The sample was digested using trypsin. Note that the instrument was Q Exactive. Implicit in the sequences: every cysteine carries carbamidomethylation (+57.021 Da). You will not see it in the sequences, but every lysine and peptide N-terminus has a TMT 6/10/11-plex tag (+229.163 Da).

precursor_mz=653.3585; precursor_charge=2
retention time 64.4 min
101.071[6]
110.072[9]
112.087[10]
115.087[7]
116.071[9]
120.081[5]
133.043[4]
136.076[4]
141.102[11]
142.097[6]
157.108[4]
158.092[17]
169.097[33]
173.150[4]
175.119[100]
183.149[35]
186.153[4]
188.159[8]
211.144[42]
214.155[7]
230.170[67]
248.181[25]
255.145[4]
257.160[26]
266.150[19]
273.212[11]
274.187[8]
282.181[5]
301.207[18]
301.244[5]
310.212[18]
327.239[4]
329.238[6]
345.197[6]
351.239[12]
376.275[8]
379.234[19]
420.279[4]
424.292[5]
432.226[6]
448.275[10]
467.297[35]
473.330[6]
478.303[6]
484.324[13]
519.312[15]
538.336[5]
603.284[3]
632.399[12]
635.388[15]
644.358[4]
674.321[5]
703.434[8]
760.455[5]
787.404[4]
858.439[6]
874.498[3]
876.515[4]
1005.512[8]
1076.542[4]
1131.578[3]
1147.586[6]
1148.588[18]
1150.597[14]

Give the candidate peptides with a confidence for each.
1) AFALAGNQER (almost certain, 99%)

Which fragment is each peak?
imm. Q (101.071); imm. R-NH3 (112.087); imm. F (120.081); y1-H2O+ (157.108); y1-NH3+ (158.092); y1+ (175.119); tag ion (230.170); a1+ (273.212); b1+ (301.207); a2+ (420.279); b2+ (448.275); b3+ (519.312); y5+ (603.284); b4+ (632.399); prec-H2O++ (644.358); y6+ (674.321); b5+ (703.434); b6+ (760.455); y7+ (787.404); y8+ (858.439); b7+ (874.498); y9+ (1005.512)

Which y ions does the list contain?
y1, y5, y6, y7, y8 and y9.

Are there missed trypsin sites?
No.